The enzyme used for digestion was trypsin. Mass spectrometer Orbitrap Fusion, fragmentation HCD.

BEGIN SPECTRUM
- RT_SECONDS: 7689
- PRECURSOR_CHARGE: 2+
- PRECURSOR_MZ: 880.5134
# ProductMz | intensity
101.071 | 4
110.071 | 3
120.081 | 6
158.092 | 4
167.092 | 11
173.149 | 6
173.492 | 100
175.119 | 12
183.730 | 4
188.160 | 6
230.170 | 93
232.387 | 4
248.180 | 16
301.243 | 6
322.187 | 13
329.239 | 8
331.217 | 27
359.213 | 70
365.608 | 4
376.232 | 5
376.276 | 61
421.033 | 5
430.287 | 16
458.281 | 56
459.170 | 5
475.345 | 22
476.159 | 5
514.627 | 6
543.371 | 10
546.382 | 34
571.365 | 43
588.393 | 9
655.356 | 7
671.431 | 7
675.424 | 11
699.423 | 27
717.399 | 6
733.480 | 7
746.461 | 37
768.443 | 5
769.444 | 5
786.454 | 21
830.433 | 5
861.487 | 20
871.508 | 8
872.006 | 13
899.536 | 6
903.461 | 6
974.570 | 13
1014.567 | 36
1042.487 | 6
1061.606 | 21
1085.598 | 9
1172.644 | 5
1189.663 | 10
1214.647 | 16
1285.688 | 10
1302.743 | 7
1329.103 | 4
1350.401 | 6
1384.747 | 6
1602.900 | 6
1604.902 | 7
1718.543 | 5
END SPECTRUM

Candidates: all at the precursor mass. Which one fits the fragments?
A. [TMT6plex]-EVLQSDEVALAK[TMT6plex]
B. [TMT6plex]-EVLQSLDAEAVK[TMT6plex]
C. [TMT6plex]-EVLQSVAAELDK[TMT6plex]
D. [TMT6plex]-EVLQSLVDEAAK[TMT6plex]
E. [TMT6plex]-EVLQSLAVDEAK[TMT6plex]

B

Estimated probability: 0.99
Explained peaks: 376.276: y1; 475.345: y2; 546.382: y3; 675.424: y4; 746.461: y5; 861.487: y6; 974.570: y7; 1061.606: y8; 1189.663: y9; 1302.743: y10; 359.213: b1; 458.281: b2; 571.365: b3; 699.423: b4; 786.454: b5; 899.536: b6; 1014.567: b7; 1085.598: b8; 1214.647: b9; 1285.688: b10; 1384.747: b11; 1172.644: y9-17; 768.443: b5-18; 331.217: a1; 430.287: a2; 543.371: a3; 671.431: a4; 871.508: prec-18^2; 872.006: prec-17^2; 101.071: immonium Q; 230.170: whole tag